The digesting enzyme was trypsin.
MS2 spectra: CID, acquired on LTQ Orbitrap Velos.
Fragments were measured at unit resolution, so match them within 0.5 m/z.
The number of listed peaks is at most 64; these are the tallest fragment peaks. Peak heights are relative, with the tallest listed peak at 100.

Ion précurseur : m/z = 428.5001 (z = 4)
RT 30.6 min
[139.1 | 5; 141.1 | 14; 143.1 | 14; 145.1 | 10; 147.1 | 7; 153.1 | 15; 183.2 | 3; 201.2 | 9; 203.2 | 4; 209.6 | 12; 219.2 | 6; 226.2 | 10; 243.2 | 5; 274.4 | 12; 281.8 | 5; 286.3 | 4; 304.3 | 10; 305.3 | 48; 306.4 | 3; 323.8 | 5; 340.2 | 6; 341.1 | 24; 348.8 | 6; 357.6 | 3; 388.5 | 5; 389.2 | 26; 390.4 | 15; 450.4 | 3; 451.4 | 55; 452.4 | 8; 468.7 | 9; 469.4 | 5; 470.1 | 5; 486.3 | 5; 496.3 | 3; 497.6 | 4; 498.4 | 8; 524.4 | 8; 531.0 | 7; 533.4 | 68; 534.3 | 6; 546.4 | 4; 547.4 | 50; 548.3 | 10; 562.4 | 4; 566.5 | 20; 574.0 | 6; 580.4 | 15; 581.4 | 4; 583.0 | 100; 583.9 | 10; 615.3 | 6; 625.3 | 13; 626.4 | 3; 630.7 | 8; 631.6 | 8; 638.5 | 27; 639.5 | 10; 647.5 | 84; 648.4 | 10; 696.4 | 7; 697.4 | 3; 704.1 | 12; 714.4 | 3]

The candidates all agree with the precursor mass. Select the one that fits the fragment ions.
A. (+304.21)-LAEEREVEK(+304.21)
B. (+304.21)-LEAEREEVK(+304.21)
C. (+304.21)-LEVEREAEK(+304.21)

C - (+304.21)-LEVEREAEK(+304.21). b and y ion matches: 9 for A, 10 for B and 13 for C.

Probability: 99%
Peaks accounted for: y1 = 451.4 | y1^2 = 226.2 | y2 = 580.4 | y5^2 = 468.7 | y6^2 = 533.4 | y7^2 = 583.0 | y7^3 = 389.2 | y8^2 = 647.5 | b2 = 547.4 | b7^2 = 566.5 | y2-H2O = 562.4 | y8-H2O^2 = 638.5 | y1+i = 452.4 | b2+i = 548.3 | y2+i = 581.4